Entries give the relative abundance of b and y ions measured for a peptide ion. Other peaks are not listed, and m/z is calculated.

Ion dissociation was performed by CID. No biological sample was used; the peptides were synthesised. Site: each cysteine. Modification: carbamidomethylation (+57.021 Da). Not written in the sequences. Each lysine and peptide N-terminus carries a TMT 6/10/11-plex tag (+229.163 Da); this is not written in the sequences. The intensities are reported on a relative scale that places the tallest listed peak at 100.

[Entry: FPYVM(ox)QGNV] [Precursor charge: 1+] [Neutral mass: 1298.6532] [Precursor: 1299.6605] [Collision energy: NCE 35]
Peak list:
377.239; 8 b1
417.209; 1 y4
474.291; 2 b2
564.245; 5 y5
637.355; 27 b3
663.313; 2 y6
736.423; 69 b4
883.459; 22 b5
923.429; 100 y8
1011.517; 27 b6
1068.539; 14 b7
1182.582; 39 b8

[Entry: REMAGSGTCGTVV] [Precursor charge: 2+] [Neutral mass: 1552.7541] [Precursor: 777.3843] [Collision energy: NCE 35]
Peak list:
386.271; 3 b1
459.737; 1 b7^2
510.261; 2 b8^2
515.314; 4 b2
535.254; 1 y5
590.276; 10 b9^2
618.787; 11 b10^2
646.354; 11 b3
669.311; 100 b11^2
717.392; 7 b4
718.845; 50 b12^2
837.377; 1 y9
861.445; 3 b6
918.466; 2 b7
1019.514; 4 b8
1039.455; 1 y11
1236.566; 2 b10
1337.614; 4 b11

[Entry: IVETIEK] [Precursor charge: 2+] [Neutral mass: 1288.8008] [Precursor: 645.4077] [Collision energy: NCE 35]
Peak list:
343.254; 55 b1
376.276; 56 y1
442.323; 33 b2
474.284; 2 y6^2
505.318; 35 y2
571.365; 47 b3
618.402; 23 y3
672.413; 21 b4
719.450; 52 y4
785.497; 18 b5
848.493; 52 y5
914.540; 55 b6
947.561; 100 y6